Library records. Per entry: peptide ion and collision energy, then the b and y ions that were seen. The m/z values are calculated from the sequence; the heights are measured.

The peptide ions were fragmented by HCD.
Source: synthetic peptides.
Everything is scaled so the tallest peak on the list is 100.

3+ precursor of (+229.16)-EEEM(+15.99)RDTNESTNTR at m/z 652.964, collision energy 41
175.119	60	y1
276.167	18	y2
359.213	31	b1
390.210	17	y3
488.255	56	b2
491.257	22	y4
518.234	4	b6²⁺
578.289	65	y5
597.279	30	y10²⁺
617.298	100	b3
625.780	9	b8²⁺
690.301	3	b9²⁺
707.332	30	y6
733.817	4	b10²⁺
821.375	47	y7
922.422	47	y8
1037.449	33	y9

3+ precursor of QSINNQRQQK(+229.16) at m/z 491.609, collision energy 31
216.098	8	b2
376.276	16	y1
394.751	20	y4²⁺
458.780	29	y5²⁺
504.334	9	y2
515.801	46	y6²⁺
549.276	4	b9²⁺
572.823	100	y7²⁺
629.365	68	y8²⁺
632.393	5	y3
672.881	41	y9²⁺

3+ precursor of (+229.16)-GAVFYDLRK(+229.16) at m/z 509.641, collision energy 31
120.081	1	Imm-F
323.234	100	y3²⁺
358.229	2	b2
376.276	5	y1
457.297	5	b3
604.366	6	b4
767.429	2	b5
882.456	42	b6

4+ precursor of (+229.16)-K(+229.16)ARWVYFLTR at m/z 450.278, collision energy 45
175.119	100	y1
272.194	16	b3³⁺
276.167	27	y2
294.218	10	b1²⁺
329.736	12	b2²⁺
334.220	6	b4³⁺
367.243	5	b5³⁺
389.251	27	y3
407.787	15	b3²⁺
500.826	5	b4²⁺
536.319	28	y4
550.361	13	b5²⁺
631.892	8	b6²⁺
699.382	23	y5

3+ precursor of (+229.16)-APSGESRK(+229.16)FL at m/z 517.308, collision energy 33
132.102	1	y1
279.170	4	y2
301.207	18	b1
440.284	100	y5²⁺
457.748	5	b7²⁺
485.292	4	b3
542.314	7	b4
625.359	22	y9²⁺
636.428	4	y3
671.356	30	b5
758.388	1	b6

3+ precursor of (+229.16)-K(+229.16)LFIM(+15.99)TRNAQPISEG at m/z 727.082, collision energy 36
205.082	8	y2
292.114	24	y3
294.218	18	b1²⁺
350.760	23	b2²⁺
405.198	3	y4
424.294	49	b3²⁺
480.836	19	b4²⁺
502.251	23	y5
554.354	9	b5²⁺
587.428	12	b1
682.928	4	b7²⁺
739.950	5	b8²⁺
775.468	17	b9²⁺
839.497	100	b10²⁺
847.581	4	b3
888.024	10	b11²⁺
944.566	12	b12²⁺
960.665	4	b4
971.490	8	y9
988.082	4	b13²⁺
1072.538	4	y10
1219.574	3	y11

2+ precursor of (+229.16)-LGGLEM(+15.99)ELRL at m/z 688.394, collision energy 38
132.102	5	y1
288.203	35	y2
343.254	60	b1
400.276	14	b2
401.287	100	y3
457.297	12	b3
530.330	9	y4
570.381	33	b4
622.847	19	b9²⁺
677.365	7	y5
699.424	77	b5
846.459	7	b6
975.502	19	b7
976.513	16	y8
1033.535	12	y9
1088.586	5	b8

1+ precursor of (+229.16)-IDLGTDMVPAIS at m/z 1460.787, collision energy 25
343.254	2	b1
387.224	2	y4
458.281	7	b2
571.365	4	b3
628.387	2	b4
729.434	3	b5
844.461	22	b6
975.502	25	b7
1074.570	100	b8
1171.623	2	b9
1242.660	8	b10
1355.744	17	b11

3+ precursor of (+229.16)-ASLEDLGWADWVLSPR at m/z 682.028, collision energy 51
175.119	35	y1
272.172	27	y2
301.207	30	b1
359.204	16	y3
388.239	42	b2
472.288	16	y4
501.323	27	b3
571.356	12	y5
630.366	26	b4
745.393	100	b5
757.436	15	y6
858.477	11	b6
872.462	5	y7
915.498	20	b7
943.500	3	y8

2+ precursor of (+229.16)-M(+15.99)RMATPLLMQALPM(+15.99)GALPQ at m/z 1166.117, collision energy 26
147.076	3	y1
244.129	42	y2
357.213	8	y3
729.360	39	y7
745.398	6	b11²⁺
801.940	14	b12²⁺
836.432	8	b5
842.444	3	y8
923.984	6	b14²⁺
952.495	3	b15²⁺
988.014	36	b16²⁺
1044.556	100	b17²⁺
1046.569	3	b7
1093.082	6	b18²⁺
1159.653	6	b8
1290.693	3	b9
1489.789	3	b11
1602.873	25	b12

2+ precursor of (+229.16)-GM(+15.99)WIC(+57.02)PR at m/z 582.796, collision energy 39
175.119	92	y1
272.172	100	y2
287.192	55	b1
432.202	37	y3
434.227	29	b2
545.286	37	y4
620.306	43	b3
731.366	43	y5
733.390	29	b4
893.421	8	b5

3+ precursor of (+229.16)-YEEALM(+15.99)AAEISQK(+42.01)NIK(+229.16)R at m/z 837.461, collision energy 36
175.119	73	y1
393.234	75	b1
522.276	58	b2
532.377	12	y2
572.854	24	y7²⁺
629.396	39	y8²⁺
651.319	72	b3
693.917	17	y9²⁺
722.356	92	b4
729.435	18	y10²⁺
759.504	15	y4
764.954	33	y11²⁺
835.440	100	b5
929.609	19	y5
1057.668	10	y6
1144.700	67	y7
1257.784	13	y8
1386.827	17	y9
1457.864	14	y10
1528.901	15	y11